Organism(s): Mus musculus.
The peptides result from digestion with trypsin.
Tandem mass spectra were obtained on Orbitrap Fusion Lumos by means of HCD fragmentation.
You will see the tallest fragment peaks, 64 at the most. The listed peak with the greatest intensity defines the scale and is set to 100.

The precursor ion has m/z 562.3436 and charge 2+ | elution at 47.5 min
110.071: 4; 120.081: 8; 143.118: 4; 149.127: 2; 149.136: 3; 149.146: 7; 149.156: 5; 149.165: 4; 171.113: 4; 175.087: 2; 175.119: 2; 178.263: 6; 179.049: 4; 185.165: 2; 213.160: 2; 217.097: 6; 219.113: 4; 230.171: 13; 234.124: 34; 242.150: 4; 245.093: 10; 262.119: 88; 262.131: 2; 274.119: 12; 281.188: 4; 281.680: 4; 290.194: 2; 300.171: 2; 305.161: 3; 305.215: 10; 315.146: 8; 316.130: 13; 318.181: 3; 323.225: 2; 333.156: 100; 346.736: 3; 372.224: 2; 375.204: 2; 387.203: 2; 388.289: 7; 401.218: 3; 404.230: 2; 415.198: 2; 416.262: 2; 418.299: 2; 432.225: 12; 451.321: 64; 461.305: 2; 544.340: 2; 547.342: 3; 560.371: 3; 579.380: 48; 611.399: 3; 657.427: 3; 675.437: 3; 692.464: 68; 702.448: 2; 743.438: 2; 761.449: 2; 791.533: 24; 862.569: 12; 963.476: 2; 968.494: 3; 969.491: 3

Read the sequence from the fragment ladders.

With a charge of 2+, the precursor at m/z 562.3436 amounts to 1122.673 Da as a neutral molecule.

y series (read from the C-terminus; start 19.018, water plus a proton):
y1 451.321: +432.303 = K(+304.21)
y2 579.380: +128.059 = Q
y3 692.464: +113.084 = L/I
y4 791.533: +99.069 = V
y5 862.569: +71.036 = A
The whole peptide (MH+) lies 261.11 above the last y ion, matching maybe F + N; order not shown

Series: b; read from: N-terminus; start: a proton (1.007):
b2 262.119: +261.112 = maybe F + N; order not shown
b3 333.156: +71.037 = A
b4 432.225: +99.069 = V
Final b -> MH+ less water: 673.44 = an unresolved gap

From these steps alone: <gap 261.112>AVLQK[TMTpro]. Each L may be isoleucine.

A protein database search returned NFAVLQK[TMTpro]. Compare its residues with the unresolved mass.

The gap of 261.112 is NF, calculated 261.111.
Total: 1122.672 Da calculated, 1122.673 Da from the precursor.

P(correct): 99%
Annotated peaks: 333.16 (b3); 262.12 (b2); 692.46 (y3); 451.32 (y1); 579.38 (y2); 234.12 (a2); 791.53 (y4); 316.13 (b3-NH3); 862.57 (y5); 432.23 (b4); 305.22 (tag ion); 245.09 (b2-NH3); 315.15 (b3-H2O); 120.08 (imm(F)); 171.11 (AV internal); 219.11 (FA internal); 143.12 (AV-CO internal); 242.15 (LQ internal); 305.16 (a3); 318.18 (FAV internal); 675.44 (y3-NH3); 415.20 (b4-NH3); 404.23 (a4); 185.17 (VL-CO internal); 213.16 (VL internal)